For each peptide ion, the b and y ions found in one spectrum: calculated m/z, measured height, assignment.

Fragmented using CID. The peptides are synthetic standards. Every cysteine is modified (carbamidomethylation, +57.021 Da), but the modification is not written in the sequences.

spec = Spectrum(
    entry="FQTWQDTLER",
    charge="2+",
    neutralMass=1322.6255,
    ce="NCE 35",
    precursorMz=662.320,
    mz_array=[276.134,304.162,317.164,377.182,381.193,417.246,474.233,518.293,524.757,563.261,588.786,633.320,691.320,761.379,806.347,907.394,947.458,1020.479,1048.506,1149.521,1176.564],
    intensity_array=[287,35,6,90,8,61,14,106,43,44,48,202,42,263,66,31,342,25,1000,39,9],
    annotation=["b2","y2","y5++","b3","y6++","y3","y7++","y4","y8++","b4","y9++","y5","b5","y6","b6","b7","y7","b8","y8","b9","y9"]
)

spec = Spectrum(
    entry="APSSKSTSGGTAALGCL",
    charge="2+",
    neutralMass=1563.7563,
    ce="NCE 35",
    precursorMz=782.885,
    mz_array=[256.129,292.133,343.161,349.154,402.198,430.709,462.238,471.256,481.233,516.751,533.275,552.270,558.288,604.312,608.812,637.323,655.324,659.336,698.840,705.360,717.338,746.368,747.367,762.381,803.389,819.403,860.411,906.435,961.458,1007.483,1032.496,1094.515,1103.533,1216.617,1222.610,1273.638,1309.642,1396.674,1493.726],
    intensity_array=[6,216,33,209,72,8,236,123,14,30,203,83,95,138,121,106,51,291,131,62,1000,291,331,75,107,172,100,151,263,58,481,123,718,966,48,273,75,78,1],
    annotation=["b3","y2","b4","y3","b9++","b10++","y4","b5","b11++","b12++","y5","b13++","b6","y6","b14++","b15++","y14++","b7","y15++","y7","b16++","b8","y16++","y8","b9","y9","b10","y10","b11","y11","b12","y12","b13","b14","y13","b15","y14","y15","y16"]
)

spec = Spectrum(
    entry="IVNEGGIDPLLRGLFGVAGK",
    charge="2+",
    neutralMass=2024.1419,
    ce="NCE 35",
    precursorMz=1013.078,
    mz_array=[327.203,374.240,431.261,456.245,509.314,513.267,570.288,578.330,614.382,639.364,683.372,691.414,724.417,728.438,748.435,756.948,785.459,798.399,826.462,849.981,875.996,895.452,904.536,907.002,911.515,940.025,956.536,1008.536,1017.620,1121.620,1130.704,1227.757,1277.721,1334.743,1342.784,1447.827,1455.868,1512.890,1569.911,1594.895,1651.917,1698.954,1750.985,1812.997,1822.022,1879.044],
    intensity_array=[7,9,62,35,9,6,19,41,57,7,41,22,9,8,48,23,94,190,24,34,37,18,65,104,48,58,19,2,11,17,14,1000,69,16,131,65,8,22,54,77,4,4,73,3,39,16],
    annotation=["b3","y4","y5","b4","y10++","b5","b6","y6","y12++","b12++","b7","y7","b14++","y14++","y8","y15++","y16++","b8","b16++","y17++","b17++","b9","y9","y18++","b18++","b19++","y19++","b10","y10","b11","y11","y12","b12","b13","y13","b14","y14","y15","y16","b15","b16","y17","b17","y18","b18","b19"]
)

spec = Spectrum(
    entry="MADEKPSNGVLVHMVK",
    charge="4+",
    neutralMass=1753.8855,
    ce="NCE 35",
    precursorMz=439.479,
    mz_array=[147.113,172.098,189.114,203.085,205.121,246.181,257.644,288.128,307.178,318.112,332.860,361.871,363.720,377.222,380.171,394.222,413.254,447.154,460.231,465.703,479.934,498.787,503.911,514.281,515.237,518.277,536.934,541.956,542.303,571.779,575.249,590.829,613.349,621.313,654.876,672.302,719.398,726.433,755.363,776.911,812.430,825.502,873.377,882.523,930.399,1029.467,1083.598,1142.551,1180.651,1241.620],
    intensity_array=[4,1,4,53,1,4,9,3,6,18,1,1,34,12,1,26,10,3,7,3,101,7,9,25,11,756,11,1000,1000,9,3,55,35,2,12,1,10,60,2,2,1,4,1,3,1,1,1,1,1,1],
    annotation=["y1","y4+++","y3++","b2","y5+++","y2","y4++","b5++","y5++","b3","y9+++","y10+++","y6++","y3","b7++","y11+++","y7++","b4","b13+++","b9++","y13+++","y9++","b14+++","y4","b10++","y14+++","b15+++","y15+++","y10++","b11++","b5","y11++","y5","b12++","y12++","b6","y13++","y6","b14++","y14++","y15++","y7","b8","y8","b9","b10","y10","b11","y11","b12"]
)

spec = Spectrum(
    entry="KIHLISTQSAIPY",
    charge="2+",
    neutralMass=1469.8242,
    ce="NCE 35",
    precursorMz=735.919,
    mz_array=[242.186,279.134,379.245,392.218,397.250,461.279,463.255,492.329,504.795,540.314,550.287,596.856,605.413,645.382,671.872,678.346,692.445,779.393,793.493,866.425,921.552,979.509,1008.584,1079.621,1092.594,1192.705,1229.652,1342.737],
    intensity_array=[1,383,2,17,1,3,1,11,1,46,3,270,65,52,1,4,10,5,5,17,11,9,4,36,3,1000,9,1],
    annotation=["b2","y2","b3","y3","b7++","b8++","y4","b4","b9++","b10++","y5","b11++","b5","b12++","y12++","y6","b6","y7","b7","y8","b8","y9","b9","b10","y10","b11","y11","y12"]
)

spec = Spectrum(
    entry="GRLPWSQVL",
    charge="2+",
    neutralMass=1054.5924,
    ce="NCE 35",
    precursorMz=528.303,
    mz_array=[214.130,231.170,305.677,327.214,349.193,359.229,413.222,424.267,446.261,462.756,499.793,610.346,632.340,697.378,729.393,825.437,842.477,924.505,998.578],
    intensity_array=[14,40,1,25,1,9,32,4,26,1000,47,49,2,22,25,90,18,55,1],
    annotation=["b2","y2","b5++","b3","b6++","y3","b7++","b4","y4","b8++","y8++","b5","y5","b6","y6","b7","y7","b8","y8"]
)

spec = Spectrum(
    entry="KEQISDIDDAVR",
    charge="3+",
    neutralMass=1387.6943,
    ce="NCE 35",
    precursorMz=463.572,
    mz_array=[173.116,175.119,193.605,230.629,250.147,258.145,274.187,288.143,293.663,345.224,351.177,386.203,402.198,407.719,445.714,460.251,499.287,502.256,522.746,558.264,566.286,575.278,586.320,607.799,688.362,701.346,803.389,814.430,890.421,929.457,1003.505,1044.484,1115.521,1131.564],
    intensity_array=[1,88,1,23,12,14,135,206,115,532,97,69,70,483,198,8,259,91,162,100,10,1000,89,77,56,589,61,107,8,9,1,2,4,1],
    annotation=["y3++","y1","b3++","y4++","b4++","b2","y2","y5++","b5++","y3","b6++","b3","y7++","b7++","y8++","y4","b4","y9++","b9++","b10++","y10++","y5","b5","b11++","y6","b6","y7","b7","y8","b8","y9","b9","b10","y10"]
)

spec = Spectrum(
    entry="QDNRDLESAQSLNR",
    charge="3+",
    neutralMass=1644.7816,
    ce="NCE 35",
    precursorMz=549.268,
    mz_array=[175.119,244.093,245.143,257.622,289.162,309.172,315.136,344.690,358.136,371.678,388.206,402.246,436.199,479.715,489.278,514.237,515.233,579.263,617.337,622.779,629.264,644.834,688.374,701.855,742.348,759.369,775.406,871.390,904.448,958.422,1017.532,1029.460,1157.518],
    intensity_array=[92,27,16,19,257,120,42,54,39,95,205,368,401,458,1000,110,464,586,995,227,76,79,186,451,104,87,313,201,77,53,39,103,4],
    annotation=["y1","b2","y4++","b4++","y2","y5++","b5++","y6++","b3","b6++","y7++","y3","b7++","b8++","y4","b4","b9++","b10++","y5","b11++","b5","y11++","y6","y12++","b6","y13++","y7","b7","y8","b8","y9","b9","b10"]
)

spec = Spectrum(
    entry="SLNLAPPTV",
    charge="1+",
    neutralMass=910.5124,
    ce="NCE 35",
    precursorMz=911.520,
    mz_array=[315.166,316.187,413.239,428.250,484.277,499.287,596.340,597.361,693.393,711.404,794.441,824.488],
    intensity_array=[2,31,1000,1,33,18,19,7,8,15,36,2],
    annotation=["b3","y3","y4","b4","y5","b5","b6","y6","b7","y7","b8","y8"]
)

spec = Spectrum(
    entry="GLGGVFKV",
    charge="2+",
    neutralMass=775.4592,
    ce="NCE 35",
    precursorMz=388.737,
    mz_array=[118.086,171.113,228.134,246.181,285.156,303.684,330.197,360.226,384.224,393.250,492.318,531.293,549.340,606.361,659.388],
    intensity_array=[68,293,52,82,43,35,346,18,1,25,51,102,74,1000,455],
    annotation=["y1","b2","b3","y2","b4","y6++","b7++","y7++","b5","y3","y4","b6","y5","y6","b7"]
)

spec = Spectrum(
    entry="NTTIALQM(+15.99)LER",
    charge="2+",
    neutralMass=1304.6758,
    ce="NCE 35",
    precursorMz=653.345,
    mz_array=[216.098,304.162,317.146,403.215,417.246,430.230,438.734,495.276,501.267,545.800,564.281,596.324,614.351,692.340,742.409,805.424,876.461,889.445,989.545,1002.529,1090.593,1131.571,1191.640],
    intensity_array=[131,209,62,10,139,181,10,16,186,167,264,272,207,529,79,421,1000,71,331,179,285,224,7],
    annotation=["b2","y2","b3","y6++","y3","b4","y7++","y8++","b5","y9++","y4","y10++","b6","y5","b7","y6","y7","b8","y8","b9","y9","b10","y10"]
)

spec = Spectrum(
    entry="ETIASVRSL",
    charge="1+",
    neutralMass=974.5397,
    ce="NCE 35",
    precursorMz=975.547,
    mz_array=[344.182,375.235,415.219,474.303,502.251,561.336,601.319,632.373,745.457,757.420,844.452,846.504],
    intensity_array=[24,49,42,77,49,89,30,68,73,635,441,1000],
    annotation=["b3","y3","b4","y4","b5","y5","b6","y6","y7","b7","b8","y8"]
)

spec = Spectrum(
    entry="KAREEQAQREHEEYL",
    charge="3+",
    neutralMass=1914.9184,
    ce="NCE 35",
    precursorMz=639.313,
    mz_array=[200.139,243.145,295.165,307.666,356.240,371.696,407.214,410.180,424.208,471.244,485.283,488.230,549.294,552.259,553.250,587.778,613.815,614.326,651.807,682.345,690.309,716.329,742.384,746.866,780.850,811.388,813.421,819.352,858.900,892.919,894.419,941.480,975.453,1097.581,1103.512,1174.549,1226.624,1302.607],
    intensity_array=[2,2,161,2,7,9,19,3,9,12,21,5,41,9,22,20,173,173,20,333,29,25,10,523,19,1000,23,8,9,341,95,5,12,2,7,4,1,1],
    annotation=["b2","b4++","y2","b5++","b3","b6++","b7++","y6++","y3","b8++","b4","y7++","b9++","y8++","y4","y9++","b10++","b5","y10++","b11++","y5","y11++","b6","b12++","y12++","b13++","b7","y6","y13++","b14++","y14++","b8","y7","b9","y8","y9","b10","y10"]
)

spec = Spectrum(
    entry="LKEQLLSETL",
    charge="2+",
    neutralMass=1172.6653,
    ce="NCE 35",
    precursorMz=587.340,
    mz_array=[233.150,242.186,362.192,363.231,371.229,406.747,449.224,471.269,499.287,521.793,530.798,562.308,612.372,675.392,725.456,803.451,812.488,932.494,941.530,1042.578,1060.589],
    intensity_array=[247,61,55,7,39,5,271,19,175,320,29,214,257,118,1000,26,172,105,221,100,18],
    annotation=["y2","b2","y3","b6++","b3","b7++","y4","b8++","b4","b9++","y9++","y5","b5","y6","b6","y7","b7","y8","b8","b9","y9"]
)